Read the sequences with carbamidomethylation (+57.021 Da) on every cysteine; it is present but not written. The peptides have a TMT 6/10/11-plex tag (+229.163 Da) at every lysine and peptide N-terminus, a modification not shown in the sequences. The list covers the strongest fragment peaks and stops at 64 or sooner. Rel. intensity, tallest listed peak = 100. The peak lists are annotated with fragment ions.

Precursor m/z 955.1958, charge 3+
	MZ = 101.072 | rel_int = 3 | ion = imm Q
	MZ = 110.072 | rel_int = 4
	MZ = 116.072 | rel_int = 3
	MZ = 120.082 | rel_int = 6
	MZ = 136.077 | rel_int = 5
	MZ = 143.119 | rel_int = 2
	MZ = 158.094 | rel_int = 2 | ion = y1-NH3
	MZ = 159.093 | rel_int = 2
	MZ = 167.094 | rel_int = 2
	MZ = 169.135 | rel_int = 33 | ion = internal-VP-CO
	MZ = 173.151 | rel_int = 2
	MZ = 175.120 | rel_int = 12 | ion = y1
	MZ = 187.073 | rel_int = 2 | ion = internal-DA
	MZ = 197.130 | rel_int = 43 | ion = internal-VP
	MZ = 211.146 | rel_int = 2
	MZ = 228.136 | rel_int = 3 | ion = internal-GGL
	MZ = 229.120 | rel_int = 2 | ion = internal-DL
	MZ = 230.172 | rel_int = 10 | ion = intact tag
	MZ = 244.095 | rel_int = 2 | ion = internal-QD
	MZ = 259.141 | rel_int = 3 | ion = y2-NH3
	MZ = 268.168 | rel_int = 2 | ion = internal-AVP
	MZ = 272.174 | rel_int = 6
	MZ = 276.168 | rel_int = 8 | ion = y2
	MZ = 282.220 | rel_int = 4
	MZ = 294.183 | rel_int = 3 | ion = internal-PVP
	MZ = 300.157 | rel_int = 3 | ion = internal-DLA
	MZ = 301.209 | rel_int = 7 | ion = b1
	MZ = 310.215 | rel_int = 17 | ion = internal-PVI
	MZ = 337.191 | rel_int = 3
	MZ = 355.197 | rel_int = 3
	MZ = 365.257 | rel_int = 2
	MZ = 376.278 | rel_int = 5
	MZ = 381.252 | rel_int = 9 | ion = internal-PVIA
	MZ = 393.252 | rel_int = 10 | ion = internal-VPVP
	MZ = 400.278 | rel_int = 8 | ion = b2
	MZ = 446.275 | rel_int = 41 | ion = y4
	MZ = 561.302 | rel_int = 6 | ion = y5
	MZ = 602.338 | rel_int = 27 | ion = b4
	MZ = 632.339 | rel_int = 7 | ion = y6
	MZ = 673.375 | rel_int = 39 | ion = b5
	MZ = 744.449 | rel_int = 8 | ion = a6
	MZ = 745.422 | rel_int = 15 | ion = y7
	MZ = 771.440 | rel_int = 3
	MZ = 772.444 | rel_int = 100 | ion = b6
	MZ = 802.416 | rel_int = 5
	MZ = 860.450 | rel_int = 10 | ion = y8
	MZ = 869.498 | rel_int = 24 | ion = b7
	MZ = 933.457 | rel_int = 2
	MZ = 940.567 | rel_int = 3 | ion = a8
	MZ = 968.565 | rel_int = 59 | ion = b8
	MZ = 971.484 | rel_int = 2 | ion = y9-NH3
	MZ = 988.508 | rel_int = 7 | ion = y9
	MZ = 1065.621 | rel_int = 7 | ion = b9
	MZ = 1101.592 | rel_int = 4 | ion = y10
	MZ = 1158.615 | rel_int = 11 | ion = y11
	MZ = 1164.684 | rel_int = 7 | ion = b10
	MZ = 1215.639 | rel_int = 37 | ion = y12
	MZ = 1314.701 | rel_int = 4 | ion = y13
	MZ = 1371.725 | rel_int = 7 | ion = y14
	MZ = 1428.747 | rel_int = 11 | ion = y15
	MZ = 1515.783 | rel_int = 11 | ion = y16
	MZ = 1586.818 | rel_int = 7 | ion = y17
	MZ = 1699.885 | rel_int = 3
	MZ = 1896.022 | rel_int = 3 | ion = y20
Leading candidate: AVSDAVPVPVIASGGVGGLQDLADGITR
Estimated probability: 0.99
Chemical formula: C122[13C]4H212N33[15N]O41 | Theoretical neutral mass: 2862.5654 Da | Precursor error: +0.1 ppm | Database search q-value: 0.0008 | Protein's organism: Cupriavidus necator

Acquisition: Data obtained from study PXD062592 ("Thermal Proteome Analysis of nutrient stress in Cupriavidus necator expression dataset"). The sample material stems from Cupriavidus necator H16. Sample conditions: strain: H16; material: cells. Digestion enzyme: trypsin. The peptides were measured on Q Exactive. Fragment m/z values are singly charged equivalents where a charge could be assigned, and as recorded otherwise.